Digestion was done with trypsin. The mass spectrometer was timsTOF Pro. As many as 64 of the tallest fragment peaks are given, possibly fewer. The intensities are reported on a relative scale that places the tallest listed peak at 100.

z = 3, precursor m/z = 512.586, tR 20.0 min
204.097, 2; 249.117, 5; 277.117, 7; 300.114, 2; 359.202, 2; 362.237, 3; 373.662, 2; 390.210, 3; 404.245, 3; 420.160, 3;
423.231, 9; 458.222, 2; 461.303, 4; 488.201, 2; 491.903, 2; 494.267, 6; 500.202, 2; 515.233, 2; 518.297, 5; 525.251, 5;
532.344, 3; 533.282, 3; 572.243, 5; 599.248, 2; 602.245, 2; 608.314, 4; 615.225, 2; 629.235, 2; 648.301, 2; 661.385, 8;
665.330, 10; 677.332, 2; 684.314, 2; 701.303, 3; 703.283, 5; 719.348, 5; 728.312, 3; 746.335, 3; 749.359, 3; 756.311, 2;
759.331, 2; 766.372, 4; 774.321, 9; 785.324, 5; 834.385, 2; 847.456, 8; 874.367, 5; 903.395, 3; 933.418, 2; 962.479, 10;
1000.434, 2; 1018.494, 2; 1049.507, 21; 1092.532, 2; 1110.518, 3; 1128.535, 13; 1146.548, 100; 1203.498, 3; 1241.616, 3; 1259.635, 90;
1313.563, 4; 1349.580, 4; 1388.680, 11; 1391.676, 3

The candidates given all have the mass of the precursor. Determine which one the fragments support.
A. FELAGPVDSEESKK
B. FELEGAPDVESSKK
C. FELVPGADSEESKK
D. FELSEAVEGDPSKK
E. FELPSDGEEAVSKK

Choice E, FELPSDGEEAVSKK. Number of matched b and y ions: 7 for A, 6 for B, 6 for C, 6 for D and 14 for E.

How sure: near certain, 99%
Ion assignments: 362.237: y3 | 461.303: y4 | 532.344: y5 | 661.385: y6 | 847.456: y8 | 962.479: y9 | 1049.507: y10 | 525.251: y10^2+ | 1146.548: y11 | 1259.635: y12 | 1388.680: y13 | 277.117: b2 | 390.210: b3 | 746.335: b7 | 1128.535: y11-H2O | 1241.616: y12-H2O | 728.312: b7-H2O | 615.225: int(PSDGEE)